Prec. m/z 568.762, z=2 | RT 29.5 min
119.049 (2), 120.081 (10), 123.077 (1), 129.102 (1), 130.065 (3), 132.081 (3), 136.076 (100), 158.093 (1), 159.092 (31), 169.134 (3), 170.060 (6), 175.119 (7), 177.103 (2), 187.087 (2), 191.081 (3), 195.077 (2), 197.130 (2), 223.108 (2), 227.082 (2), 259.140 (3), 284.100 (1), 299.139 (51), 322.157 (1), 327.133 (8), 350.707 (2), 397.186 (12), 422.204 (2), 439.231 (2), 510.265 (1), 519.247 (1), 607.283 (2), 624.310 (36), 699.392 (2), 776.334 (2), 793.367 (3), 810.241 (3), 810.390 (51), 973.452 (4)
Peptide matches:
1) YYWGGAYTR (0.99)
Theoretical neutral mass: 1135.5087 Da
Intensity explained: 85%
Fragment assignments:
119.049 2 unassigned
120.081 10 unassigned
123.077 1 unassigned
129.102 1 unassigned
130.065 3 unassigned
132.081 3 unassigned
136.076 100 Imm-Y
158.093 1 y1-NH3
159.092 31 Imm-W
169.134 3 unassigned
170.060 6 unassigned
175.119 7 y1
177.103 2 unassigned
187.087 2 unassigned
191.081 3 unassigned
195.077 2 unassigned
197.130 2 unassigned
223.108 2 unassigned
227.082 2 unassigned
259.140 3 y2-NH3
284.100 1 unassigned
299.139 51 a2
322.157 1 unassigned
327.133 8 b2
350.707 2 unassigned
397.186 12 y7-NH3++
422.204 2 y3-NH3
439.231 2 y3
510.265 1 y4
519.247 1 unassigned
607.283 2 y6-NH3
624.310 36 y6
699.392 2 unassigned
776.334 2 unassigned
793.367 3 y7-NH3
810.241 3 unassigned
810.390 51 y7
973.452 4 y8

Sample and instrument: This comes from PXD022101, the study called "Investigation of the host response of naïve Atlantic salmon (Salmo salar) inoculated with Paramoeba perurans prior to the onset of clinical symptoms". Organism: Salmo salar. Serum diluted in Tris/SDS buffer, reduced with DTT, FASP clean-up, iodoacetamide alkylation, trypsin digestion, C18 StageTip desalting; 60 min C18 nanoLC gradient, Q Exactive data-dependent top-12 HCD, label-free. Recorded for this sample: material: blood serum. Protease: trypsin. Acquisition details: instrument Q Exactive, fragmentation HCD.